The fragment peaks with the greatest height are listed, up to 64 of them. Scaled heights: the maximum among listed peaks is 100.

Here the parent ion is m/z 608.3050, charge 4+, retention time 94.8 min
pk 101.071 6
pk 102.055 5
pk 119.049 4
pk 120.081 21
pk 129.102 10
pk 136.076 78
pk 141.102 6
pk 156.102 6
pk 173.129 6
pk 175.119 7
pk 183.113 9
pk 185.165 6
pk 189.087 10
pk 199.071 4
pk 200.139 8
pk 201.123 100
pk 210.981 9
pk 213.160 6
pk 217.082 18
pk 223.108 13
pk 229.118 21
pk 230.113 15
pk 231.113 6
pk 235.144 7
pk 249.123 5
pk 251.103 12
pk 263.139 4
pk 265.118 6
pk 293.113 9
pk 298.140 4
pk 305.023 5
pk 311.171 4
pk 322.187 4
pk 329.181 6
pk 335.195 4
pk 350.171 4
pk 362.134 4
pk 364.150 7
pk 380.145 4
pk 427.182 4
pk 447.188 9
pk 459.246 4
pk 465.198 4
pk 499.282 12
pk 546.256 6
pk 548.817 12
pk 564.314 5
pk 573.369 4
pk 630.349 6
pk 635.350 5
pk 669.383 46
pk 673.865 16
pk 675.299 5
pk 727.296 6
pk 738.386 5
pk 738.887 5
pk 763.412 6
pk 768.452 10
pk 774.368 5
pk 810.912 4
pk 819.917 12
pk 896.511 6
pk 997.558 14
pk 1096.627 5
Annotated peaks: 175.119 (y(1) +R) | 322.187 (y(2) +F) | 459.246 (y(3) +H) | 669.383 (y(5) +PL) | 335.195 (y(5)++) | 768.452 (y(6) +V) | 896.511 (y(7) +Q) | 997.558 (y(8) +T) | 499.282 (y(8)++) | 1096.627 (y(9) +V) | 548.817 (y(9)++) | 630.349 (y(10)++ +Y) | 673.865 (y(11)++ +S) | 738.386 (y(12)++ +E) | 819.917 (y(13)++ +Y) | 229.118 (b(2) +DI) | 810.912 (y(13)-H2O++) | 298.140 (b(3)-H2O) | 427.182 (b(4)-H2O) | 675.299 (b(6)-H2O) | 774.368 (b(7)-H2O) | 201.123 (a(2)) | 189.087 (int. SE-CO) | 199.071 (int. SE-H2O) | 217.082 (int. SE) | 223.108 (int. SY-CO) | 230.113 (int. TQ) | 231.113 (int. FT-H2O) | 235.144 (int. VY-CO) | 249.123 (int. FT) | 251.103 (int. SY) | 263.139 (int. VY) | 265.118 (int. YE-CO) | 293.113 (int. YE) | 311.171 (int. VTQ-H2O) | 329.181 (int. VTQ) | 350.171 (int. SYV) | 362.134 (int. YES-H2O) | 364.150 (int. SEF) | 380.145 (int. YES) | 465.198 (int. SEFT) | 101.071 (immonium Q) | 102.055 (immonium E) | 120.081 (immonium F) | 136.076 (immonium Y) | 738.887 (y(12)++ isotope)
Match: DISEFTVYESYVTQVPLHFR
Estimated confidence: 0.99
Mods: none
Chemical formula: C113H164N26O34
Calculated monoisotopic mass: 2429.1903 Da
Bonds covered: 13 of 19
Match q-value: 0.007
Protein's organism: Bacillus subtilis
Residues whose order the peaks leave open: D1-I2, S3-V7, P16-L17

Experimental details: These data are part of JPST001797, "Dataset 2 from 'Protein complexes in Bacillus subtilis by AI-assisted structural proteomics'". Derived from Bacillus subtilis subsp. subtilis str. 168. Whole-cell crosslinking mass spectrometry maps protein-protein interactions in Bacillus subtilis. Cells were crosslinked in suspension with the cleavable crosslinker DSSO, lysed, and this dataset covers the cell debris (insoluble) proteome, digested, enriched and fractionated by strong cation exchange and peptide size exclusion chromatography. Interactions were used to validate AlphaFold-Multimer structural models. Experimental condition: strain: 168; material: cell debris (insoluble fraction); treatment: in-cell crosslinking with DSSO; fraction: SCX 3, SEC 8. Digestion enzyme: trypsin. Mass spectrometer used: Q Exactive HF.